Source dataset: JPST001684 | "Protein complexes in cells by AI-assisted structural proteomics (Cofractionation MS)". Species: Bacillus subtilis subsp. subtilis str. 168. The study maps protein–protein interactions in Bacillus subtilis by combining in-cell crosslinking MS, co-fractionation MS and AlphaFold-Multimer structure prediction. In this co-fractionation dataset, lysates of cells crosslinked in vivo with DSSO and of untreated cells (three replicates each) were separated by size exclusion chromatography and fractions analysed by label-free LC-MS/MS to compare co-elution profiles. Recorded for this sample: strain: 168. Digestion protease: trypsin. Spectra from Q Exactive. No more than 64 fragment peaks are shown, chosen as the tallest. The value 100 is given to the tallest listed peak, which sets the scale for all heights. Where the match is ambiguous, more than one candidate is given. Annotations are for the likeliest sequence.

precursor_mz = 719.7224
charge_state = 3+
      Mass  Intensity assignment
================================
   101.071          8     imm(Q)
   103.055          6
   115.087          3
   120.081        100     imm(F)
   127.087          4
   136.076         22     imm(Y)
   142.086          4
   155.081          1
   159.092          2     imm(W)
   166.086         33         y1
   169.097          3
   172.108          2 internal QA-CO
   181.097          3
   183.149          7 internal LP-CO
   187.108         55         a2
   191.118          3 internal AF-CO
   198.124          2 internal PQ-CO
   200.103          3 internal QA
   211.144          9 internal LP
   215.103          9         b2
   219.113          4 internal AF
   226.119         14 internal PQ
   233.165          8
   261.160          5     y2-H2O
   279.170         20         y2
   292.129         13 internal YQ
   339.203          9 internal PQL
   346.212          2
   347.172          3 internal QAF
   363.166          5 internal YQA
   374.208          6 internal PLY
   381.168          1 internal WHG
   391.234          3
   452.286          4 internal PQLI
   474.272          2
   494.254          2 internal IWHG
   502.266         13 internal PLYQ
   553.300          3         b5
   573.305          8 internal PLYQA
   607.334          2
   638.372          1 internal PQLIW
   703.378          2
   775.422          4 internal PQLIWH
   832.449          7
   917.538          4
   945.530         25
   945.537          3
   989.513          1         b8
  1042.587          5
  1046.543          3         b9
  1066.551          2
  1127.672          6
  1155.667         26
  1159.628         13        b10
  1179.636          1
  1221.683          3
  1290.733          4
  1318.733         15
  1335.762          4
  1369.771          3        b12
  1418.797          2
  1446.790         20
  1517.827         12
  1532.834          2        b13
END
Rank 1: DVPQLIWHGLPLYQAFLF, 99%
Mods: none
Theoretical neutral mass: 2156.1459 Da
Error: -0.2 ppm
Protein's organism: Bacillus subtilis
Cleavage: one end was not made by the enzyme